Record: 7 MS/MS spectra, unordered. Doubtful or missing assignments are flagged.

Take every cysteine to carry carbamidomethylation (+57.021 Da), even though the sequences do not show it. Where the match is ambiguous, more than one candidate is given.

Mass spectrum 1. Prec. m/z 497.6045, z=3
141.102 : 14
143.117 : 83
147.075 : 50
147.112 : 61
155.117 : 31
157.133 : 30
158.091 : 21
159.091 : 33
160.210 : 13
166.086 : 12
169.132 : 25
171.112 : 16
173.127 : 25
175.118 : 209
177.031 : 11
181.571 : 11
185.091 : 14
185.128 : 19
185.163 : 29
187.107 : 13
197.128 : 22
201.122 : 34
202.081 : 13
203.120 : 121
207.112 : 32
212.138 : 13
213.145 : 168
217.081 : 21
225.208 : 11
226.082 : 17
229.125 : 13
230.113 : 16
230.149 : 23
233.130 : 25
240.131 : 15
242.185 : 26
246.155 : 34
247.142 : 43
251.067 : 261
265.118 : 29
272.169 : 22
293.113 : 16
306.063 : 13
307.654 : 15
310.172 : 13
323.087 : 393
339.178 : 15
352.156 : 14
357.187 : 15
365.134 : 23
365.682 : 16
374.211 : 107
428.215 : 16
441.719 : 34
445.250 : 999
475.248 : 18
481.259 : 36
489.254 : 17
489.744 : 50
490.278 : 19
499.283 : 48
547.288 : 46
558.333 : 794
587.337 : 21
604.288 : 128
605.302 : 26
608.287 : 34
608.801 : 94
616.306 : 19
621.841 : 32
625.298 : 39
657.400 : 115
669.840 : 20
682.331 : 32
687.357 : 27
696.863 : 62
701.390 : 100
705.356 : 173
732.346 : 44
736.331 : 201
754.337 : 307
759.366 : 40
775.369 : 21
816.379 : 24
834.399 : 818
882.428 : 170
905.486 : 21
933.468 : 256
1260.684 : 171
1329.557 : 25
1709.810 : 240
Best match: VMSK[Methyl]SSAEVIAQAR
Est. probability: 85%
PTMs: methylation on K4
From protein: Dihydropyrimidinase-related protein 2 (DPYSL2, Q16555)
Protein positions: 255-268
Observed mass: 1489.792 Da
Explained peaks:
157.13 internal-IA-CO
158.09 y1-NH3
175.12 y1
185.13 internal-IA
203.12 a2
212.14 internal-SK[Methyl]-H2O
230.15 internal-SK[Methyl]
246.16 y2
357.19 y3-NH3
374.21 y3
445.25 y4
547.29 b5
558.33 y5
616.31 b6-H2O
621.84 y12-H2O 2+
657.40 y6
705.36 b7
834.40 b8
933.47 b9
1260.68 y12

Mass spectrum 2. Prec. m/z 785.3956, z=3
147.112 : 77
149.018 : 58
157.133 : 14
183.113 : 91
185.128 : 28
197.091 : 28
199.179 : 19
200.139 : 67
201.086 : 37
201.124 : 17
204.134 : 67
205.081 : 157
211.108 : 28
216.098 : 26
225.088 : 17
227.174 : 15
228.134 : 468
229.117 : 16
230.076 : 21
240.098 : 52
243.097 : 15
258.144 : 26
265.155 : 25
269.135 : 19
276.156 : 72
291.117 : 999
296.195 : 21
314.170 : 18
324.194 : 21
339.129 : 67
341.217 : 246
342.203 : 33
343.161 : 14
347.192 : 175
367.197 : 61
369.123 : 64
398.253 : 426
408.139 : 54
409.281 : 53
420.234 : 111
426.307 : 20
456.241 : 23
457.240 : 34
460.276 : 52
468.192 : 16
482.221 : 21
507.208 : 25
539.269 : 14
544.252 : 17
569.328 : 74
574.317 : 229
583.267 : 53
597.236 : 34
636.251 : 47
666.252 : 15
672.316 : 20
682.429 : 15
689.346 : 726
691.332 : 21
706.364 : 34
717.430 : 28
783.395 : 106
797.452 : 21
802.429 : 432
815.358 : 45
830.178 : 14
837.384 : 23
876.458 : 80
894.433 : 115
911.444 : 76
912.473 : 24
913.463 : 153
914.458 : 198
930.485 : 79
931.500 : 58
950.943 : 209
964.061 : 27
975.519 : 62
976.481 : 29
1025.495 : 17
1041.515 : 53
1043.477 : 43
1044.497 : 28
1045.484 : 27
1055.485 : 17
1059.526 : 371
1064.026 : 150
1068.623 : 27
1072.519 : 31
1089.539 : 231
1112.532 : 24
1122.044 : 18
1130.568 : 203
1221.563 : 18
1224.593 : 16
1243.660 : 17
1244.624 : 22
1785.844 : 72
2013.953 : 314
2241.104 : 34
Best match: LNLLDLDYELAEQLDNIAEK with a sodium ion in place of a proton (+21.982 Da); the site is not settled
Est. probability: 90%
From protein: Collagen alpha-3(VI) chain (COL6A3, P12111)
Protein positions: 2008-2027
Observed mass: 2353.165 Da
Explained peaks:
147.11 y1
157.13 internal-LA-CO
185.13 internal-LA
199.18 internal-LL-CO
200.14 a2
201.09 internal-AE
201.12 internal-LD-CO
211.11 b2-NH3
227.17 internal-LL
228.13 b2
229.12 internal-LD
230.08 internal-DN
258.14 y2-H2O
276.16 y2
314.17 internal-LAE
324.19 b3-NH3
341.22 b3
342.20 internal-LLD
343.16 internal-LDN
347.19 y3
456.24 internal-NLLD
457.24 y8-NH3 2+
460.28 y4
507.21 internal-DLDY
569.33 b5
574.32 y5
672.32 y6-NH3
689.35 y6
802.43 y7
912.47 y8-H2O
913.46 y8-NH3
930.49 y8
950.94 y16 2+
1041.52 y9-H2O
1059.53 y9
1064.03 y18 2+
1112.53 y19-NH3 2+
1130.57 y10
1243.66 y11
1785.84 y15
2013.95 y17
2241.10 y19

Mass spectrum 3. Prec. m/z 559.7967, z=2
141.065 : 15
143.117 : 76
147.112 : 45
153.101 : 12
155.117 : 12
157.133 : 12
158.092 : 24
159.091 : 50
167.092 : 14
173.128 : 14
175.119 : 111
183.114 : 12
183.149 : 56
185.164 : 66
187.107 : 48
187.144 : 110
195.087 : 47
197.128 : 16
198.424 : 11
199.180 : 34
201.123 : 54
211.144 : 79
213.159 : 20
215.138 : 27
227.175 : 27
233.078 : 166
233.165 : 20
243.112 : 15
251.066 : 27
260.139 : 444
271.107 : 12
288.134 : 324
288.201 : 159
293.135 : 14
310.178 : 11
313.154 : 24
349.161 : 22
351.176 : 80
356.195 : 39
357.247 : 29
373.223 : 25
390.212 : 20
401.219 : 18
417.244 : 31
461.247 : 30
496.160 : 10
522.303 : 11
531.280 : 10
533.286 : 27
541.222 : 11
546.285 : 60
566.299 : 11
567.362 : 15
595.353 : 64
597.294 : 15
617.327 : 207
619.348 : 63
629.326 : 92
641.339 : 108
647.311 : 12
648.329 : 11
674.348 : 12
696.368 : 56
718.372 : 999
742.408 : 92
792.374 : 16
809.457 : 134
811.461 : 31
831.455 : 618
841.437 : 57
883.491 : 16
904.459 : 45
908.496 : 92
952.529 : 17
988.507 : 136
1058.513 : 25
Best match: [Delta:H(2)C(2)]-NFITAEELR
Est. probability: 85%
PTMs: an acetaldehyde adduct on the N-terminus
From protein: Alpha-actinin-4 (ACTN4, O43707)
Protein positions: 860-868
Observed mass: 1117.579 Da
Explained peaks:
141.07 b1
158.09 y1-NH3
175.12 y1
187.14 internal-IT-CO
197.13 internal-IT-H2O
215.14 internal-IT
260.14 a2
271.11 b2-NH3
288.13 b2
288.20 y2
351.18 y6-NH3 2+
373.22 a3
401.22 b3
417.24 y3
546.29 y4
617.33 y5
718.37 y6
831.46 y7

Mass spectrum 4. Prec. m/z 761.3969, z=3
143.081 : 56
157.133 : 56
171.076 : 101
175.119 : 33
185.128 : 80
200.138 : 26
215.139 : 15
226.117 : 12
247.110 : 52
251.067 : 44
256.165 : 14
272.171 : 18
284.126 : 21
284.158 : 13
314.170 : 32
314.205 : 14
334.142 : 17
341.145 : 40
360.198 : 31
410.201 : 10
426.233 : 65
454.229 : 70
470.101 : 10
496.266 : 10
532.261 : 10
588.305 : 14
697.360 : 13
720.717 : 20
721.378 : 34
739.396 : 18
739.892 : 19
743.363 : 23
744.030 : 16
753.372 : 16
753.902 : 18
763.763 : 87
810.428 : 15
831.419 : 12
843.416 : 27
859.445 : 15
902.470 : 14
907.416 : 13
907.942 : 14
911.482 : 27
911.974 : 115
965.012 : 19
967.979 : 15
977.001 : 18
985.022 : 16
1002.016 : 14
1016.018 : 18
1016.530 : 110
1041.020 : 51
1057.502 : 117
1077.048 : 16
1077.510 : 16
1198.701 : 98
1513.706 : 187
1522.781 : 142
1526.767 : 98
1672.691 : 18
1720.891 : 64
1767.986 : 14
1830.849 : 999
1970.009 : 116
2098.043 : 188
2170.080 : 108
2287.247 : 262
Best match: IAEFTTNLTEEEEK[Methyl]SKSLAK
Est. probability: 15%
Could also be: IAEFTTNLTEEEEKSK[Methyl]SLAK (15%)
Observed mass: 2281.169 Da
Explained peaks for the leading candidate:
157.13 a2
185.13 b2
200.14 y2-H2O
314.17 b3
314.21 y3-NH3
810.43 y14 2+
902.47 y16-H2O 2+
911.48 y16 2+
967.98 b17-NH3 2+
985.02 y17 2+
1041.02 y18-NH3 2+
1720.89 y15
2098.04 y18

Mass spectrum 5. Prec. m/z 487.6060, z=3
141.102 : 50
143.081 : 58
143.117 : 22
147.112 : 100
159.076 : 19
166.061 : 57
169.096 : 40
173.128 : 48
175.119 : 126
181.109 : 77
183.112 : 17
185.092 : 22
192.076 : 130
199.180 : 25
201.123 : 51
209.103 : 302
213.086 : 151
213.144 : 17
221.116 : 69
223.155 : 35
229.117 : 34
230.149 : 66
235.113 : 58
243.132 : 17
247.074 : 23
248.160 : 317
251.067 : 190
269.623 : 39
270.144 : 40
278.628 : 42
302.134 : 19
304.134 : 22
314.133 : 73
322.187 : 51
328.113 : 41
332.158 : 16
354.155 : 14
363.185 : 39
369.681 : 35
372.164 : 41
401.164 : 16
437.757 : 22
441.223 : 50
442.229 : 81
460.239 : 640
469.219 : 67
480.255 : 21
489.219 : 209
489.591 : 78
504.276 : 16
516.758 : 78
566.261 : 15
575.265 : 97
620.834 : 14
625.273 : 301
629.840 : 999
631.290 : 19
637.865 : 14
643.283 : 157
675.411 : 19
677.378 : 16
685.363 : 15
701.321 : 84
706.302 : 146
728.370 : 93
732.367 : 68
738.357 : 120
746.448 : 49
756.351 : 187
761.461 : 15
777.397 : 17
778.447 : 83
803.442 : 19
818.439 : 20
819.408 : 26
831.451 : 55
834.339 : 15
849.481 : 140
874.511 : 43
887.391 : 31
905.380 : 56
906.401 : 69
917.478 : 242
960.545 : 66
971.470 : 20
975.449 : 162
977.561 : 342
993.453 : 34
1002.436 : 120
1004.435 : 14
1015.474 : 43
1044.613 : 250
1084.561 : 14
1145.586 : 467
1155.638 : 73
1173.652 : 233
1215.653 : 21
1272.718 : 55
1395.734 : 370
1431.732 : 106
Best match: STVEGIQASVK[Methyl]TAR
Est. probability: 35%
Observed mass: 1459.796 Da
Explained peaks:
175.12 y1
270.14 b3-H2O
437.76 y8 2+
675.41 y6
746.45 y7
874.51 y8
1044.61 y10
1155.64 y11-H2O
1173.65 y11
1215.65 b12
1272.72 y12

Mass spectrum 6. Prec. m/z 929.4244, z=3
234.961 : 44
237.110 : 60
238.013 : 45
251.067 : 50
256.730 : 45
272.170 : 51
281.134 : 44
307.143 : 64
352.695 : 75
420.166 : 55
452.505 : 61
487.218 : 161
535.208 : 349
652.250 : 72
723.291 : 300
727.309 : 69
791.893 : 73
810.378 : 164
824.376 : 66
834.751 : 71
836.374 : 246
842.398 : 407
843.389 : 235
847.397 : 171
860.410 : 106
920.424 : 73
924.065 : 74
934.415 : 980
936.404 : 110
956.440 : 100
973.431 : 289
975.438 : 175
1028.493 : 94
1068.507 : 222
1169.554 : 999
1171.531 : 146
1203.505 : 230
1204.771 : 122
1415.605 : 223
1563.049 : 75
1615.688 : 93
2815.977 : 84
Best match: RMSCPPLNCSPDSLPVHIAGQCCK selected as M+2
Est. probability: 99%
PTMs: only the fixed ones
From protein: Protein kinase C-binding protein NELL1 (NELL1, Q92832)
Protein positions: 306-329
Observed mass: 2785.251 Da (M+2 peak)
Explained peaks:
307.14 y2
487.22 y8 2+
535.21 b4
652.25 y5
723.29 y6
836.37 y7
842.40 b7
956.44 b8
973.43 y8
1169.55 y10
1203.51 b10
1615.69 b14

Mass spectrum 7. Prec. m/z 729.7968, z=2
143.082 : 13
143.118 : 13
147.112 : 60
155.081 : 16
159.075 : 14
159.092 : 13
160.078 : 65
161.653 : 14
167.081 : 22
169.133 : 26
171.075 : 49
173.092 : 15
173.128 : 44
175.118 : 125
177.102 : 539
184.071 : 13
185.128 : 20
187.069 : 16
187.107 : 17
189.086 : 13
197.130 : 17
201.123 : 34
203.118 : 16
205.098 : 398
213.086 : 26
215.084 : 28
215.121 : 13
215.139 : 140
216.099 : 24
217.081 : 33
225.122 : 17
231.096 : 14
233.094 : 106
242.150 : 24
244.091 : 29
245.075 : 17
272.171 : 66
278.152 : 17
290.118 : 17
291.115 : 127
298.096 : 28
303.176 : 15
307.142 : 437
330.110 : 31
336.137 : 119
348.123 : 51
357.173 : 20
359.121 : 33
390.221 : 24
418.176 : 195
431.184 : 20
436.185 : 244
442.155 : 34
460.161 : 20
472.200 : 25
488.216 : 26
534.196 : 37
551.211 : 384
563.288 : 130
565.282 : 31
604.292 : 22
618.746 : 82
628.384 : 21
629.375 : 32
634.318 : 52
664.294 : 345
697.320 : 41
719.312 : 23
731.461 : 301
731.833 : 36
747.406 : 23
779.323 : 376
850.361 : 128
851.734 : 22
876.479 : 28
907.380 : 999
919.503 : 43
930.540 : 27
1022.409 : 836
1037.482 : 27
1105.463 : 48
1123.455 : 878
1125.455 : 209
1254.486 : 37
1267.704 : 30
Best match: GFMTN[Deamidated]GADIDECK
Est. probability: 99%
PTMs: deamidation on N5
From protein: Fibrillin-1 (FBN1, P35555)
Protein positions: 2395-2407
Observed mass: 1457.579 Da
Explained peaks:
147.11 y1
159.08 internal-AD-CO
177.10 a2
187.07 internal-AD
189.09 internal-TN[Deamidated]-CO
205.10 b2
215.08 internal-MT-H2O
217.08 internal-TN[Deamidated]
233.09 internal-MT
244.09 internal-N[Deamidated]GA
245.08 internal-DE
290.12 y2-NH3
307.14 y2
330.11 internal-MTN[Deamidated]-H2O
336.14 b3
348.12 internal-MTN[Deamidated]
357.17 internal-GADI
359.12 internal-N[Deamidated]GAD
418.18 y3-H2O
436.19 y3
534.20 b5-H2O
551.21 y4
618.75 y11-H2O 2+
664.29 y5
779.32 y6
850.36 y7
907.38 y8
1022.41 y9
1123.46 y10
1254.49 y11

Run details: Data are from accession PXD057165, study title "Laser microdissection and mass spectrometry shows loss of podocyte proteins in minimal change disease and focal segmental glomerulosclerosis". The sample originates from Homo sapiens. The protein sample was treated with trypsin for digestion. Measured on Q Exactive.